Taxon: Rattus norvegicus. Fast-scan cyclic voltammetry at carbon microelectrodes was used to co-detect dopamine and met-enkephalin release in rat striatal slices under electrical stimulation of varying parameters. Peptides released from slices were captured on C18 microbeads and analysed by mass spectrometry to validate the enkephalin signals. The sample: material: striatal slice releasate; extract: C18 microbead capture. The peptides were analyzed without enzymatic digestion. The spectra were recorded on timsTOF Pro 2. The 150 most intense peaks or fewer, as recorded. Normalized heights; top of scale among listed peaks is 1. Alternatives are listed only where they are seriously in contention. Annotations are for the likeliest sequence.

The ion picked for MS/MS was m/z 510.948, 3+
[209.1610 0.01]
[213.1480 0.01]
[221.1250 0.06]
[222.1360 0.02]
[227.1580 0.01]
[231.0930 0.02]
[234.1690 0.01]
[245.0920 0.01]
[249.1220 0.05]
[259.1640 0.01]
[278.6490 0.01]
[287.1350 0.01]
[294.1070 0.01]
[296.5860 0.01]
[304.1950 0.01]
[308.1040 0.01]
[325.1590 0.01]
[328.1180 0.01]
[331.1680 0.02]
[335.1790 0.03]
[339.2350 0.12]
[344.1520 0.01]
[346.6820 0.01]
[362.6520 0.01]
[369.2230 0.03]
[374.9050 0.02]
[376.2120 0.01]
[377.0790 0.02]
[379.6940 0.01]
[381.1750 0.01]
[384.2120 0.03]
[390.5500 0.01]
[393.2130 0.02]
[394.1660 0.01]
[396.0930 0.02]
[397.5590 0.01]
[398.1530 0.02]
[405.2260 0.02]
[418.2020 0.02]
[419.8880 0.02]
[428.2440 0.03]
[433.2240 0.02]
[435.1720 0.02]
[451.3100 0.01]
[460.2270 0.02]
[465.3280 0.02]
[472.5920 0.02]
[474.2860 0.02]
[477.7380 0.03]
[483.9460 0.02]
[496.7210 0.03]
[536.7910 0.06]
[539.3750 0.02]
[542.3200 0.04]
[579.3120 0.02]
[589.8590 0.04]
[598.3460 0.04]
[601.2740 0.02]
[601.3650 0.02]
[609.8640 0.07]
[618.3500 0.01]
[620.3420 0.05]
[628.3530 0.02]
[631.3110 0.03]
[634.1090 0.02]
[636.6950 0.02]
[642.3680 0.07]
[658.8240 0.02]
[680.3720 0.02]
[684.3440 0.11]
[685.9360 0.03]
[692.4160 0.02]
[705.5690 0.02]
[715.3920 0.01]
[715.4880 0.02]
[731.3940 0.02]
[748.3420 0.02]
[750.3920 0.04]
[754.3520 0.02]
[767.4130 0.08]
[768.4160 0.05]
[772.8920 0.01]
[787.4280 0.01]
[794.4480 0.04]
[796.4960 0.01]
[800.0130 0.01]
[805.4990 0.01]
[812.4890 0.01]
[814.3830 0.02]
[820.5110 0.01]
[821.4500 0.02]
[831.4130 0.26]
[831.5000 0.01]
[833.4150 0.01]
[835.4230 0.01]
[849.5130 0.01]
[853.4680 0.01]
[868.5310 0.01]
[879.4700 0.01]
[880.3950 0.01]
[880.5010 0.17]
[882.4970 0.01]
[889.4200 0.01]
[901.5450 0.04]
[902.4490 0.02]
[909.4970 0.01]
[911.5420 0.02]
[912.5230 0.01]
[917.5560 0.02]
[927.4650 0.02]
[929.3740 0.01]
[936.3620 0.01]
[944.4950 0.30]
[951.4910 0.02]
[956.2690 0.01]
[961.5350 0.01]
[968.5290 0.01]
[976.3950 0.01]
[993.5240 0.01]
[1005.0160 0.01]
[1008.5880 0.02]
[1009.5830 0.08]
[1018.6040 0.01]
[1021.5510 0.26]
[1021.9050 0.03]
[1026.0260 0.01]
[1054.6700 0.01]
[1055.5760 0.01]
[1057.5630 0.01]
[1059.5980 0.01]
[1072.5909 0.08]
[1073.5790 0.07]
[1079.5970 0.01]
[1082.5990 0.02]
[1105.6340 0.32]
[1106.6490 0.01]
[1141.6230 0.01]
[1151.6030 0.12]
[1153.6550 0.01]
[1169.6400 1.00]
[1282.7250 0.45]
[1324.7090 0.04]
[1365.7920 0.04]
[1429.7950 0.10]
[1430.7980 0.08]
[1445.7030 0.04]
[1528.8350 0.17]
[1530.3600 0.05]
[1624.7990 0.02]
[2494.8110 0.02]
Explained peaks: 221.1250 [a2], 249.1220 [b2], 339.2350 [int LPK], 381.1750 [y3], 390.5500 [y9 3+], 428.2440 [y10 3+], 579.3120 [int FRKM[+15.9949]], 620.3420 [y5-CH4SO], 684.3440 [y5], 767.4130 [y6-CH4SO], 768.4160 [y6-CH4SO iso1], 814.3830 [y6-NH3], 831.4130 [y6], 880.5010 [y7-CH4SO], 927.4650 [y7-NH3], 944.4950 [y7], 1008.5880 [y8-CH4SO], 1072.5909 [y8], 1073.5790 [y8 iso1], 1105.6340 [y9-CH4SO], 1106.6490 [y9-CH4SO iso1], 1169.6400 [y9], 1282.7250 [y10], 1365.7920 [y11-CH4SO], 1429.7950 [y11], 1430.7980 [y11 iso1]
Interpretation: TFLPKIFFRKM[+15.9949]S, 0.99
Calculated mass: 1529.8428 Da; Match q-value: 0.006; Protein: 2',3'-cyclic-nucleotide 3'-phosphodiesterase (Cnp, P13233); Residues: 11-22; Protein's organism: Rattus norvegicus; Neutral mass: 1529.822 Da; Residues whose order the peaks leave open: F8-R9, K10-S12